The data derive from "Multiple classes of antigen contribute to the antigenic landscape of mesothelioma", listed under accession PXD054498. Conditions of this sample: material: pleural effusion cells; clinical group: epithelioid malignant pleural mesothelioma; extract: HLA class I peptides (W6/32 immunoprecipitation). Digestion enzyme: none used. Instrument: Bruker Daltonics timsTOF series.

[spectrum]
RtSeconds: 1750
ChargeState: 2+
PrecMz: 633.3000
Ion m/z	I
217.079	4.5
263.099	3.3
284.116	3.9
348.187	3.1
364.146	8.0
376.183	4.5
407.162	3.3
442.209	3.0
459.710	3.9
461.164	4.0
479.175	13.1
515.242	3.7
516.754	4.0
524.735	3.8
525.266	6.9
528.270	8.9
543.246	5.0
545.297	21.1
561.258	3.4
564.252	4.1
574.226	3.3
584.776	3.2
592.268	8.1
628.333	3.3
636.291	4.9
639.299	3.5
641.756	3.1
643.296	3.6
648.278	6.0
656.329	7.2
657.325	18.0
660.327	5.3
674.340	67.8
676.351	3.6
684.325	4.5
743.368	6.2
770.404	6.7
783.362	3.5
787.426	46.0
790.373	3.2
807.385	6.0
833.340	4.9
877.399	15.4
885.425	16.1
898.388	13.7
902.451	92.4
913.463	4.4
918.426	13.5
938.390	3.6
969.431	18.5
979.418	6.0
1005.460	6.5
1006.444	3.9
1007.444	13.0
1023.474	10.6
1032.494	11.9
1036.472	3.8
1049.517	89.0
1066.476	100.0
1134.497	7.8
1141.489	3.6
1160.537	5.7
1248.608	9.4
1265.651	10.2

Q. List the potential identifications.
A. SEFDIEREQL [confident, 99%]

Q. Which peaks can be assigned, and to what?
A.
902.451,y7
1049.517,y8
674.340,y5
787.426,y6
545.297,y4
657.325,y5-NH3
885.425,y7-NH3
877.399,b7
479.175,b4
1032.494,y8-NH3
528.270,y4-NH3
592.268,b5
364.146,b3
1134.497,b9
656.329,y5-H2O
525.266,y8++
770.404,y6-NH3
1160.537,y9-H2O
543.246,int. EREQ
376.183,int. FDI
217.079,b2
516.754,y8-NH3++
461.164,b4-H2O
1006.444,b8
263.099,int. FD

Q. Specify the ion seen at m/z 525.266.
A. At m/z 525.266: y8++, corresponding to the last 8 residues (FDIEREQL), charge 2+.